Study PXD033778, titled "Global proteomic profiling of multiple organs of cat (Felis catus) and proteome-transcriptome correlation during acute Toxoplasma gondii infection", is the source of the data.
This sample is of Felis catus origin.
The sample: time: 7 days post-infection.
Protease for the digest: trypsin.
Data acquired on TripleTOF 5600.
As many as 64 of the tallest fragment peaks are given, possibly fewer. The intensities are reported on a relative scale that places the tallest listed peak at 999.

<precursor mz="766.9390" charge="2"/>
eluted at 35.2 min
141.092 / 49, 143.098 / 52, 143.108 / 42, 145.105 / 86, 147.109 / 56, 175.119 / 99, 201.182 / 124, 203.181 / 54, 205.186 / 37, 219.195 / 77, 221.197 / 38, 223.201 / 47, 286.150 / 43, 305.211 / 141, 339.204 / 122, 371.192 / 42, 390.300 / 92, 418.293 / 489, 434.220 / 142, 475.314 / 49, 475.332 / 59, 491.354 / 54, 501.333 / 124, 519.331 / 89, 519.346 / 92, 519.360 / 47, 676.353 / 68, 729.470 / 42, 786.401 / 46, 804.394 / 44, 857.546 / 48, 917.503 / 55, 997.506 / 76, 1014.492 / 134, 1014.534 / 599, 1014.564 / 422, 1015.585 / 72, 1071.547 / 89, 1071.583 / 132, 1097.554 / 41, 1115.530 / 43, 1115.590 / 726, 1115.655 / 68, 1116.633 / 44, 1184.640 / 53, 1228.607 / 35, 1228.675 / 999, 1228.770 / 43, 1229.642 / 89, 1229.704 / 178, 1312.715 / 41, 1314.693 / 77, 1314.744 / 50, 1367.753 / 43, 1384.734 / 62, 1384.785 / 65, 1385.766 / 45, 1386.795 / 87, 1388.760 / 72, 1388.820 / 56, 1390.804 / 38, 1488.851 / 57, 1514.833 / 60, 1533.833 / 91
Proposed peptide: (itraq8)-LTPLQLEMQR [confident]
Modifications: an iTRAQ 8-plex tag on the N-terminus
Chemical formula: C60[13C]7H117N18[15N]O19S
Calculated mass: 1531.8699 Da
Precursor error: -4.2 ppm
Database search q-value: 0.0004
From protein: DBC1/CARP1 catalytically inactive NUDIX hydrolase domain-containing protein (CCAR2, A0ABI8A8M2)
Position in protein: 891-900
Observed mass: 1531.863 Da
Assigned peaks:
1115.590,y9
1014.534,y8
418.293,b1
434.220,y3
305.211,cleaved tag
501.333,b2-H2O
339.204,internal PLQ
175.119,y1
390.300,a1
519.346,b2
997.506,y8-NH3
676.353,y5
917.503,y7
491.354,a2
857.546,b5
786.401,y6-H2O
804.394,y6
286.150,y2-NH3
729.470,b4
371.192,internal QLE